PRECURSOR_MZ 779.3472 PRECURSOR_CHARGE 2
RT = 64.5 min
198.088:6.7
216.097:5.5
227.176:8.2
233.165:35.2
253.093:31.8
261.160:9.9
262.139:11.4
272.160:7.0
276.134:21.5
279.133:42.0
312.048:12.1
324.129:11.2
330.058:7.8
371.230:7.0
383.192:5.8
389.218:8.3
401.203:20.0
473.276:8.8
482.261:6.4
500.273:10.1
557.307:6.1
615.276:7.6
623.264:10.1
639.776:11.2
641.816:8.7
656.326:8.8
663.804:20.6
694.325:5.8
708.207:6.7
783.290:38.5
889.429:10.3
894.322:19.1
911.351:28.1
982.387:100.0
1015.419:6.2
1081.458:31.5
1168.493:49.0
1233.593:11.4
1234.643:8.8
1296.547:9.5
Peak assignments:
198.088	QS-H2O internal
216.097	QS internal
233.165	a2
261.160	b2
276.134	FQ internal
389.218	b3
557.307	b5-H2O
623.264	y5
639.776	y11-H2O++
783.290	y6
894.322	y7-NH3
911.351	y7
982.387	y8
1081.458	y9
1168.493	y10
1296.547	y11
Top candidate: LFQSVAQC[+57.0215]C[+57.0215]MGQK selected as M+1
Probability correct: 90%
Mods: carbamidomethylation on C8 and carbamidomethylation on C9
Chemical formula: C64H105N19O20S3
Share of listed intensity explained: 58%
Backbone bonds with an ion: 7 of 12
Source protein: CCR4-NOT transcription complex subunit 1 (CNOT1, A5YKK6)
Protein positions: 2352-2364
Protein's organism: Homo sapiens
Precursor neutral mass: 1556.680 Da (M+1 peak)

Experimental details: Sample from Homo sapiens. Sample details: material: cell lysate tryptic digest; method: 1D RP UHPLC-MS/MS, 180 min gradient. The sample was digested using trypsin. Fragmentation was carried out by HCD.